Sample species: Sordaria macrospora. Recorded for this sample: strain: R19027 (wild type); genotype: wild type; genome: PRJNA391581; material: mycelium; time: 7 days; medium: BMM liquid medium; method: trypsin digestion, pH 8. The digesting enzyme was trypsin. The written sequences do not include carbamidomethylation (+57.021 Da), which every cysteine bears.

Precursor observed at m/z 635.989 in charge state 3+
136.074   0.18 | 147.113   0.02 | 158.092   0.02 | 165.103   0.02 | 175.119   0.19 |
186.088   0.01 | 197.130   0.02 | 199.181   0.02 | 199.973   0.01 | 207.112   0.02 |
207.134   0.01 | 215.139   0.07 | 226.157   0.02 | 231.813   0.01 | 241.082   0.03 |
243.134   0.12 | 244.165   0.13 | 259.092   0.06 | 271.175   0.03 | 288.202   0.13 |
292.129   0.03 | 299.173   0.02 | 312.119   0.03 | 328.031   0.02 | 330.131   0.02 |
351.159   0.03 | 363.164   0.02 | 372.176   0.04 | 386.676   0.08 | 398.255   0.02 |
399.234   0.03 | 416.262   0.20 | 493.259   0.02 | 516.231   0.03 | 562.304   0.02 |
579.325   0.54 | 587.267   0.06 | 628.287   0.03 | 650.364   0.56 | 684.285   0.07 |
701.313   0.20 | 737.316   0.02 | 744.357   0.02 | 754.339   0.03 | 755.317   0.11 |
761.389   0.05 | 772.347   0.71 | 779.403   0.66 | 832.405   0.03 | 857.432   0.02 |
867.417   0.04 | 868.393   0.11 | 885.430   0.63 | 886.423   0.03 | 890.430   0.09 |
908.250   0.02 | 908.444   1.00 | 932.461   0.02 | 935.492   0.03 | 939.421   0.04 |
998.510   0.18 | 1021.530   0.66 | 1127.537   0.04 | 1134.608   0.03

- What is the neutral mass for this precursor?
  Taking the proton mass 1.00728 off the m/z and then multiplying by 3 gives 1904.945 Da.

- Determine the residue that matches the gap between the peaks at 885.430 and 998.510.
  A gap of 113.080 fits leucine or isoleucine (L/I), residue mass 113.084.

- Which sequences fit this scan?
  KEEEANALLEEAYQLR
Chance of being right: 99%

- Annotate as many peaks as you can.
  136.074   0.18 imm. Y | 147.113   0.02 ? | 158.092   0.02 y1-NH3 | 165.103   0.02 ? | 175.119   0.19 y1 |
186.088   0.01 int AN | 197.130   0.02 ? | 199.181   0.02 ? | 199.973   0.01 ? | 207.112   0.02 ? |
207.134   0.01 ? | 215.139   0.07 int LE-CO | 226.157   0.02 ? | 231.813   0.01 ? | 241.082   0.03 int EE-H2O |
243.134   0.12 int LE | 244.165   0.13 ? | 259.092   0.06 int EE | 271.175   0.03 y2-NH3 | 288.202   0.13 y2 |
292.129   0.03 int YQ | 299.173   0.02 int NAL | 312.119   0.03 int EEA-H2O | 328.031   0.02 ? | 330.131   0.02 int EEA |
351.159   0.03 b6²⁺ | 363.164   0.02 int AYQ | 372.176   0.04 int LEE | 386.676   0.08 b7²⁺ | 398.255   0.02 ? |
399.234   0.03 y3-NH3 | 416.262   0.20 y3 | 493.259   0.02 ? | 516.231   0.03 b4 | 562.304   0.02 y4-NH3 |
579.325   0.54 y4 | 587.267   0.06 b5 | 628.287   0.03 ? | 650.364   0.56 y5 | 684.285   0.07 b6-NH3 |
701.313   0.20 b6 | 737.316   0.02 ? | 744.357   0.02 a7 | 754.339   0.03 b7-H2O | 755.317   0.11 b7-NH3 |
761.389   0.05 y6-H2O | 772.347   0.71 b7 | 779.403   0.66 y6 | 832.405   0.03 ? | 857.432   0.02 a8 |
867.417   0.04 b8-H2O | 868.393   0.11 ? | 885.430   0.63 b8 | 886.423   0.03 ? | 890.430   0.09 y7-H2O |
908.250   0.02 ? | 908.444   1.00 y7 | 932.461   0.02 ? | 935.492   0.03 ? | 939.421   0.04 ? |
998.510   0.18 b9 | 1021.530   0.66 y8 | 1127.537   0.04 ? | 1134.608   0.03 y9

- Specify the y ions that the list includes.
  y1, y2, y3, y4, y5, y6, y7, y8 and y9.

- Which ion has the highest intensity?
  The peak at m/z 908.444 belongs to y7, i.e. the last 7 residues (EEAYQLR), charge 1+.

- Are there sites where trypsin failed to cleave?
  Missed cleavages: 1; C-terminal to K1.

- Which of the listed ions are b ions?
  b4, b5, b6, b7, b8 and b9.